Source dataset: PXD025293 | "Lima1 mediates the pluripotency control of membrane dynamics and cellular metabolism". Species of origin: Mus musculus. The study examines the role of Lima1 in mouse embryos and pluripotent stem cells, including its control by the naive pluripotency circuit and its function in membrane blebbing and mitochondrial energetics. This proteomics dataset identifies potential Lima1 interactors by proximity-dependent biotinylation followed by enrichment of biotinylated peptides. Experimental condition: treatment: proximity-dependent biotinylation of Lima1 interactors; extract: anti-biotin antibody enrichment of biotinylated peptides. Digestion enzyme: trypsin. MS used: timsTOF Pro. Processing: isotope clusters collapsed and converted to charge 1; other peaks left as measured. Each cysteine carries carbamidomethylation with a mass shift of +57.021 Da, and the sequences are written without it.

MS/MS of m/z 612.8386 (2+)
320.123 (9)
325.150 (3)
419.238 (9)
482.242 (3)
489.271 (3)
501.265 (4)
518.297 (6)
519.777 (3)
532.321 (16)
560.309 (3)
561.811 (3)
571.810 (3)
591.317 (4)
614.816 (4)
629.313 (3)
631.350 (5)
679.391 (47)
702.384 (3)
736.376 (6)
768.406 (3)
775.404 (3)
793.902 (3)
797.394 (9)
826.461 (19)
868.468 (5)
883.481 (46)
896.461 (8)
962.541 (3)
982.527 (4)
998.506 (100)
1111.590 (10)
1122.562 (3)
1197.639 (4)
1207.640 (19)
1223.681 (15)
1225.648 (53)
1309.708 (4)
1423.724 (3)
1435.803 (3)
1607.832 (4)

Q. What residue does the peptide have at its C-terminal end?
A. F = phenylalanine.

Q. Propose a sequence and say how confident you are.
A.
- LLDGFFIRPF | very strong

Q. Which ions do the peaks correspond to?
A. int(DGF) (320.123); y3 (419.238); y4 (532.321); y5 (679.391); y6 (826.461); y7 (883.481); b8 (962.541); y8 (998.506); y9 (1111.590)

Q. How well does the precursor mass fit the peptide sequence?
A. The calculated m/z equals 612.8424; accordingly, the error equals -6.2 ppm.

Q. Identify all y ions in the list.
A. y3, y4, y5, y6, y7, y8 and y9.